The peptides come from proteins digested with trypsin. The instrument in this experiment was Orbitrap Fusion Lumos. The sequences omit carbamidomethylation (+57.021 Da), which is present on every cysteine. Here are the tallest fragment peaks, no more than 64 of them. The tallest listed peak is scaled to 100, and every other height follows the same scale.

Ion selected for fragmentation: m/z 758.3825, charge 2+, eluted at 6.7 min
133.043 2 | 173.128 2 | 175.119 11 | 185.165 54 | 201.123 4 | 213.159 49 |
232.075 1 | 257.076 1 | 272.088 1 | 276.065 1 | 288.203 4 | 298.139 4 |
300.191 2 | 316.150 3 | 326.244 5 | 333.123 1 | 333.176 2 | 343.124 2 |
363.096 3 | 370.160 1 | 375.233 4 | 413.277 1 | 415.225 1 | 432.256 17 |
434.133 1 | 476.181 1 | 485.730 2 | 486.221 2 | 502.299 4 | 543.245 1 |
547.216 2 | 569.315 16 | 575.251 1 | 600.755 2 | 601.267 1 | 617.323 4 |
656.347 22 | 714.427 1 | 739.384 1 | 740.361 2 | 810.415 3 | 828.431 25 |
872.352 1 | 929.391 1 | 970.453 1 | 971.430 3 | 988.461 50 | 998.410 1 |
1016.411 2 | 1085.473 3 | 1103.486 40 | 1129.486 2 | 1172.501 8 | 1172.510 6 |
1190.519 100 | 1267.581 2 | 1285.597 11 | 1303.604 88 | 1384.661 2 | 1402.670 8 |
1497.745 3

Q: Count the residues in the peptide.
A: Peptide length = 14 residues.

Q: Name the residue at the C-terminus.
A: R, that is, arginine.

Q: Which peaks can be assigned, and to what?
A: 175.119 y1; 288.203 y2; 375.233 y3; 432.256 y4; 569.315 y5; 656.347 y6; 828.431 y8; 988.461 y9; 1103.486 y10; 1190.519 y11; 1303.604 y12; 1402.670 y13; 213.159 b2; 326.244 b3; 413.277 b4; 415.225 y4-NH3; 739.384 y7-H2O; 740.361 y7-NH3; 810.415 y8-H2O; 970.453 y9-H2O; 971.430 y9-NH3; 485.730 y9-H2O^2; 486.221 y9-NH3^2; 1085.473 y10-H2O; 543.245 y10-H2O^2; 1172.510 y11-H2O; 1285.597 y12-H2O; 1384.661 y13-H2O; 185.165 a2; 173.128 int. LS-CO; 201.123 int. LS; 232.075 int. CA; 276.065 int. DC; 298.139 int. LSD-H2O; 300.191 int. VLS; 316.150 int. LSD; 333.123 int. CAT; 363.096 int. SDC; 434.133 int. SDCA; 476.181 int. LSDC; 133.043 C(cam) immonium

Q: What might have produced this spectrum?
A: LVLSDCATSHGSLR, probability 99%